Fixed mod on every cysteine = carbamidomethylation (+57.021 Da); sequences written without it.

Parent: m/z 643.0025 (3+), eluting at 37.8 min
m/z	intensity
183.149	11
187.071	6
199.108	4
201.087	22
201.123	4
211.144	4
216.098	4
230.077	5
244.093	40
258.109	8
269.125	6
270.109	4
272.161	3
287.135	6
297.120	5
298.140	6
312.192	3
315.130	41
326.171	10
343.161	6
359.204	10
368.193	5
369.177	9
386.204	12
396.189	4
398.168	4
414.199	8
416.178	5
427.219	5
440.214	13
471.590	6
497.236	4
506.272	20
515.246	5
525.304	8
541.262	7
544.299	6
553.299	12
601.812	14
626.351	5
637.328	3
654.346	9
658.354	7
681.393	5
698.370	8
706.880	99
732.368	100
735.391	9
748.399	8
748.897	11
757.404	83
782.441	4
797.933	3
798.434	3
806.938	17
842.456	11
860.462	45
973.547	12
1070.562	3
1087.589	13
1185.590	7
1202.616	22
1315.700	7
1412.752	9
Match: GGEAVTPIDNIKPEFPSR 0.99
Chemical formula: C85H135N23O28
Theoretical neutral mass: 1925.9847 Da
Error: +0.5 ppm
Bond coverage: 12 of 17
Neutral mass: 1925.986 Da
Stretches of unproven order: G1-E3, P13-E14, P16-R18
Peak identities: {"359.204": "y3", "506.272": "y4", "732.368": "y6", "860.462": "y7", "973.547": "y8", "1087.589": "y9", "544.299": "y9++", "1202.616": "y10", "601.812": "y10++", "1315.700": "y11", "658.354": "y11++", "1412.752": "y12", "706.880": "y12++", "757.404": "y13++", "806.938": "y14++", "842.456": "y15++", "244.093": "b3", "315.130": "b4", "414.199": "b5", "515.246": "b6", "1070.562": "y9-NH3", "1185.590": "y10-NH3", "698.370": "y12-NH3++", "748.399": "y13-H2O++", "748.897": "y13-NH3++", "797.933": "y14-H2O++", "297.120": "b4-H2O", "396.189": "b5-H2O", "497.236": "b6-H2O", "216.098": "a3", "287.135": "a4", "386.204": "a5", "637.328": "precursor-NH3+++", "183.149": "int PI-CO", "187.071": "int GE", "199.108": "int TP", "201.087": "int EA", "201.123": "int VT", "211.144": "int PI", "230.077": "int DN", "258.109": "int GEA", "272.161": "int AVT", "312.192": "int TPI", "326.171": "int PID", "343.161": "int IDN", "427.219": "int TPID", "440.214": "int PIDN", "553.299": "int PIDNI", "681.393": "int PIDNIK", "798.434": "y14-H2O++ iso1"}

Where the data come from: Species: Thermochaetoides thermophila. Enzyme used for proteolysis: trypsin. Fragmentation was carried out by HCD, with Orbitrap Fusion Lumos as the instrument.